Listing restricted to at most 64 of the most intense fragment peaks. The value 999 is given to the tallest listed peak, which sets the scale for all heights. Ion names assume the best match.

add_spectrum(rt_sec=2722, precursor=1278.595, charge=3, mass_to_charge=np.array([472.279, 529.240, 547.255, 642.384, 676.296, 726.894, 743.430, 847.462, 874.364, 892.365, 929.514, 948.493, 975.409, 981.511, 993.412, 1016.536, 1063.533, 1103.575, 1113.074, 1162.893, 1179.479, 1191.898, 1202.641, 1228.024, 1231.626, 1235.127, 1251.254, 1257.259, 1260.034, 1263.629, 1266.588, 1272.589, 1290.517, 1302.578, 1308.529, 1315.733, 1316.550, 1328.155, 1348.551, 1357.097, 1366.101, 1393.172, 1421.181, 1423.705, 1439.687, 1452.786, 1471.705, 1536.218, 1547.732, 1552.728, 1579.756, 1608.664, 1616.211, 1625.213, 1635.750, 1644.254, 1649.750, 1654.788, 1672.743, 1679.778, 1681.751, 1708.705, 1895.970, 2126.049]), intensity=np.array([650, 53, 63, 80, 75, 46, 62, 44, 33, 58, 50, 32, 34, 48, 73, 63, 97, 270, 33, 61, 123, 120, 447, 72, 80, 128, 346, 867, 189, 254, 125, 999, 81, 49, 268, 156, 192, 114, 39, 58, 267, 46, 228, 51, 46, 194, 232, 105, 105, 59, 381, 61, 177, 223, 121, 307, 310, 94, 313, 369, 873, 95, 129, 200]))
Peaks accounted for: 472.279 y4 | 529.240 b5-18 | 547.255 b5 | 642.384 y6 | 676.296 b6 | 726.894 y13^2+ | 743.430 y7 | 847.462 y15^2+ | 874.364 b8-18 | 892.365 b8 | 929.514 y8 | 948.493 y17^2+ | 975.409 b9-18 | 993.412 b9 | 1016.536 y9 | 1063.533 y19^2+ | 1103.575 y10 | 1113.074 y20^2+ | 1162.893 y32^3+ | 1179.479 b11 | 1191.898 y33^3+ | 1202.641 y11 | 1231.626 y23-64^2+ | 1235.127 y22^2+ | 1257.259 parent-64^3+ | 1260.034 b23^2+ | 1263.629 y23^2+ | 1272.589 parent-18^3+ | 1290.517 b12-18 | 1308.529 b12 | 1315.733 y12 | 1316.550 b24^2+ | 1328.155 y24^2+ | 1357.097 b25-18^2+ | 1366.101 b25^2+ | 1421.181 y26^2+ | 1452.786 y13 | 1471.705 y27^2+ | 1536.218 y28^2+ | 1579.756 y29^2+ | 1616.211 b30-18^2+ | 1625.213 b30^2+ | 1635.750 y30-17^2+ | 1644.254 y30^2+ | 1672.743 b31-18^2+ | 1679.778 y31^2+ | 1681.751 b31^2+ | 1708.705 b16 | 1895.970 y17 | 2126.049 y19
Proposed peptide: EMSKAESETGEEGPM[+15.9949]VTESDIQHIVSSWTGIPVEK (0.99)
Modified residues: oxidation on M15
Calculated monoisotopic mass: 3832.7659 Da
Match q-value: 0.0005
From protein: Chaperone protein ClpC1, chloroplastic (CLPC1, Q9FI56)
Protein positions: 556-590
Species: Arabidopsis thaliana
Neutral mass: 3832.763 Da

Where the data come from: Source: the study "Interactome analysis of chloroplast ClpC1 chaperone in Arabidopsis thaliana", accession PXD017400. The sample was taken from Arabidopsis thaliana. Conditions of this sample: material: rosette leaf, StrepTactin affinity eluate. The peptides result from digestion with trypsin. The measurements were made on Q Exactive.